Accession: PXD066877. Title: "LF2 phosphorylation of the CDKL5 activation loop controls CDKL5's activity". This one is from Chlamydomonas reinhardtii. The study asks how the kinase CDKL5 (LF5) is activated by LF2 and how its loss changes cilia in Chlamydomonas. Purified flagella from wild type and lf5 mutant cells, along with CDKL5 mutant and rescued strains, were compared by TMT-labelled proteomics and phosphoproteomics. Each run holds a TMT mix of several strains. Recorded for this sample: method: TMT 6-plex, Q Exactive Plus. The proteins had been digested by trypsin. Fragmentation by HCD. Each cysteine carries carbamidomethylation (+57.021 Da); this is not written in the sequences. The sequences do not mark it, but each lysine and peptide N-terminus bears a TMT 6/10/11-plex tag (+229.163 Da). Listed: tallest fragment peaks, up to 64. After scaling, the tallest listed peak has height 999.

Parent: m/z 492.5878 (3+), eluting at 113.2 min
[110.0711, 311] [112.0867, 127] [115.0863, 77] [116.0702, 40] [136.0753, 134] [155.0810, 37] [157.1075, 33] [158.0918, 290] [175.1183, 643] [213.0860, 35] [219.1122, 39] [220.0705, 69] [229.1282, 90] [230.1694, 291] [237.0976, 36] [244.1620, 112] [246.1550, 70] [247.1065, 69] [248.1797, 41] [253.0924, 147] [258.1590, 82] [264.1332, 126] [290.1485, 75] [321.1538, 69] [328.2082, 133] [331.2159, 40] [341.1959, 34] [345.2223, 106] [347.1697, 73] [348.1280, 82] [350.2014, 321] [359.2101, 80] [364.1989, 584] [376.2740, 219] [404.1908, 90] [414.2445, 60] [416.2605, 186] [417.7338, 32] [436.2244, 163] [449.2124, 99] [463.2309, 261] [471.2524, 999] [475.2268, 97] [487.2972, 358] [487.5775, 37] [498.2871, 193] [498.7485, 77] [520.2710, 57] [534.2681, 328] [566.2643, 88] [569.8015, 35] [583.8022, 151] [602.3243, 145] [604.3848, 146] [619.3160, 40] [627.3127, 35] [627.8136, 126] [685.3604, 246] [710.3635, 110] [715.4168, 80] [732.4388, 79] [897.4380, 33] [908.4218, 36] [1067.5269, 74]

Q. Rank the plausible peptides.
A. ERPDM[Oxidation]DAAVAR
ID confidence: secure, 99%

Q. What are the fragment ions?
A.
112.09  Imm-R-NH3
157.11  y1-H2O
158.09  y1-NH3
175.12  y1
229.13  y2-NH3
230.17  whole tag
246.16  y2
258.16  b2 2+
331.22  a1
345.22  y3
359.21  b1
364.20  b4 2+
416.26  y4
471.25  precursor-CH4SO 3+
487.30  y5
498.29  b2-NH3
566.26  b8 2+
602.32  y6
685.36  y7-CH4SO
710.36  b4-NH3
897.44  y9-CH4SO
1067.53  b8-CH4SO